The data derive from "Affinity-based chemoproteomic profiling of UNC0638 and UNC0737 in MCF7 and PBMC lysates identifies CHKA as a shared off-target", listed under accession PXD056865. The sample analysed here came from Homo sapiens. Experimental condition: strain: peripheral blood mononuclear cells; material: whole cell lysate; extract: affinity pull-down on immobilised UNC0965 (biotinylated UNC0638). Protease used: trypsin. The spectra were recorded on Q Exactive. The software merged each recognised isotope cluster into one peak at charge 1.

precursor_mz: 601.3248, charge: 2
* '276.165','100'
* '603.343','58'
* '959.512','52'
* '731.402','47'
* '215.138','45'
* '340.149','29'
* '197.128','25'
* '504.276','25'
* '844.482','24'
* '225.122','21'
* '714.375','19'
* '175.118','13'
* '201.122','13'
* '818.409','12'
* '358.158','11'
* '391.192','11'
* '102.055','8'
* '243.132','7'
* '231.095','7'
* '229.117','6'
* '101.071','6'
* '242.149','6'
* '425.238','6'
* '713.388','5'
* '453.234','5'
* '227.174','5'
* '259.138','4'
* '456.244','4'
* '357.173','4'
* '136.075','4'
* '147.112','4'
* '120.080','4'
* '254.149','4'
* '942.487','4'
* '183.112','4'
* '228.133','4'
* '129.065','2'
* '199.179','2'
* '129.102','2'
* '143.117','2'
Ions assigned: 175.118 is y1, 276.165 is y2, 391.192 is y3, 504.276 is y4, 603.343 is y5, 731.402 is y6, 844.482 is y7, 959.512 is y8, 243.132 is b2, 358.158 is b3, 259.138 is y2-NH3, 713.388 is y6-H2O, 714.375 is y6-NH3, 942.487 is y8-NH3, 225.122 is b2-H2O, 340.149 is b3-H2O, 453.234 is b4-H2O, 102.055 is a1, 215.138 is a2, 201.122 is int. LD-CO, 228.133 is int. QV, 229.117 is int. LD, 242.149 is int. LQ, 357.173 is int. DLQ, 456.244 is int. DLQV, 101.071 is Imm-Q
Candidate sequences:
* ELDLQVLDTR - 99%
Molecular formula: C51H88N14O19
Precursor mass error: +0.0 ppm
Intensity explained: 87%
Bonds covered: 8 of 9
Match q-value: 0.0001
Source protein: Granzyme M (GZMM, P51124)
Location: 165-174
Precursor neutral mass: 1200.635 Da